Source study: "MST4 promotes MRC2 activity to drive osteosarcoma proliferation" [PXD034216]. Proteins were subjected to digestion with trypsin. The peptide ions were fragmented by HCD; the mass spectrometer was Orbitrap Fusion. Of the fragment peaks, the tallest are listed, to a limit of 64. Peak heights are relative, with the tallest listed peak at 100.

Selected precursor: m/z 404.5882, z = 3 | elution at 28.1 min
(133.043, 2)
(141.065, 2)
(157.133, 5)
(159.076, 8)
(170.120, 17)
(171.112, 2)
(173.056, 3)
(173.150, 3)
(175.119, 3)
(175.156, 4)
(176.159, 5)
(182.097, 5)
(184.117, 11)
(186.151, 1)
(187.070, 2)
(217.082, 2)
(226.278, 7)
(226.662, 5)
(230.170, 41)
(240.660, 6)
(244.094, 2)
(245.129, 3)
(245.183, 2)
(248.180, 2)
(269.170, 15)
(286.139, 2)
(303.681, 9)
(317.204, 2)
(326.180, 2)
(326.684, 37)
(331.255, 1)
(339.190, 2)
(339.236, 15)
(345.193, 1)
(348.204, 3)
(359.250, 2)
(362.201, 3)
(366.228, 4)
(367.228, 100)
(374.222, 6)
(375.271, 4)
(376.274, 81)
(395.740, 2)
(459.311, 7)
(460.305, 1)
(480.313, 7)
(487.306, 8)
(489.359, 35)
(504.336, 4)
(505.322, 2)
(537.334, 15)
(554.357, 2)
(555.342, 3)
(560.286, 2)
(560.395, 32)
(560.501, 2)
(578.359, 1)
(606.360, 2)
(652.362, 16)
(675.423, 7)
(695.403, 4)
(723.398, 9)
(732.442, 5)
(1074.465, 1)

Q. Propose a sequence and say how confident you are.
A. (+229.16)-HLGN(+0.98)AIK(+229.16) 99%

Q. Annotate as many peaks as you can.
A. {"y1": 376.274, "y2": 489.359, "y2^2+": 245.183, "y3": 560.395, "y4": 675.423, "y5": 732.442, "b1": 367.228, "b1^2+": 184.117, "b2": 480.313, "b2^2+": 240.660, "b3": 537.334, "b3^2+": 269.170, "b4": 652.362, "b4^2+": 326.684, "b5": 723.398, "b5^2+": 362.201, "y1-NH3": 359.250, "a1": 339.236, "a5": 695.403, "internal-N(+0.98)A-CO": 159.076, "internal-LG": 171.112, "internal-GN(+0.98)": 173.056, "internal-N(+0.98)A": 187.070, "internal-GN(+0.98)A": 244.094, "internal-LGN(+0.98)": 286.139, "tag ion": 230.170}